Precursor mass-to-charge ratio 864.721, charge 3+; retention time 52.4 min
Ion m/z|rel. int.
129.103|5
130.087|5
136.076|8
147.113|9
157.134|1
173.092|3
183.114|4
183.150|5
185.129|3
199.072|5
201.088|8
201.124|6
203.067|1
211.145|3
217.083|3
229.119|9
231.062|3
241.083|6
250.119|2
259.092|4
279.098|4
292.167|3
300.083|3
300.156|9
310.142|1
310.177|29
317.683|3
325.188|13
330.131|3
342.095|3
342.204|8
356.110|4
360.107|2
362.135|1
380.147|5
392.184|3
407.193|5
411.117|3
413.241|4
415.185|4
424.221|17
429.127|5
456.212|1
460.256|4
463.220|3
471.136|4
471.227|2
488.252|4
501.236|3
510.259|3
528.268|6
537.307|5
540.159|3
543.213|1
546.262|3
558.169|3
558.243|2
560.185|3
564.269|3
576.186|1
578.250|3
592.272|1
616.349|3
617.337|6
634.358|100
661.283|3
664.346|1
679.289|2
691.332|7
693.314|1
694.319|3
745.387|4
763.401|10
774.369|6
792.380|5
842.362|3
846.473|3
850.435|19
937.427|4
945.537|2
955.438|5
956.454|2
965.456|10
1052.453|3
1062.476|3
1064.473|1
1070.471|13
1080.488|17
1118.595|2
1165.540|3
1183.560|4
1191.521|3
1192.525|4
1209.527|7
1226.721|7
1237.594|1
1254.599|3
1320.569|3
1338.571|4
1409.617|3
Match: LDLADYTYDLAEEDDSEPLNYK
Certainty: confident, 99%
Next best: none found
Theoretical neutral mass: 2591.1439 Da; Matched intensity: 84%; Backbone bonds with an ion: 20 of 21; Protein match: Bone morphogenetic protein 1 (BMP1, P13497); Neutral mass: 2591.141 Da; Residues whose order the peaks leave open: L1-D2
Matched peaks:
147.113,y1
310.177,y2
424.221,y3
537.307,y4
634.358,y5
317.683,y5(2+)
763.401,y6
850.435,y7
965.456,y8
1080.488,y9
1209.527,y10
1338.571,y11
1409.617,y12
229.119,b2
342.204,b3
413.241,b4
528.268,b5
691.332,b6
792.380,b7
955.438,b8
1070.471,b9
1183.560,b10
1254.599,b11
129.103,y1-H2O
130.087,y1-NH3
292.167,y2-H2O
407.193,y3-NH3
617.337,y5-NH3
745.387,y6-H2O
1062.476,y9-H2O
1191.521,y10-H2O
1320.569,y11-H2O
661.283,y11-NH3(2+)
510.259,b5-H2O
774.369,b7-H2O
937.427,b8-H2O
1052.453,b9-H2O
1165.540,b10-H2O
201.124,a2
157.134,internal LA-CO
173.092,internal AE-CO
183.150,internal PL-CO
185.129,internal LA
199.072,internal SE-H2O
201.088,internal AE
203.067,internal DS
211.145,internal PL
217.083,internal SE
231.062,internal DD
241.083,internal EE-H2O
259.092,internal EE
279.098,internal DY
300.156,internal DLA
325.188,internal PLN
330.131,internal AEE
342.095,internal EDD-H2O
360.107,internal EDD
362.135,internal DYT-H2O
380.147,internal DYT
392.184,internal YDL
415.185,internal DLAD
463.220,internal LADY
488.252,internal PLNY
543.213,internal DYTY
136.076,imm Y
1192.525,y10-H2O iso1

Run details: The sample comes from Homo sapiens. How were the ions fragmented? By HCD.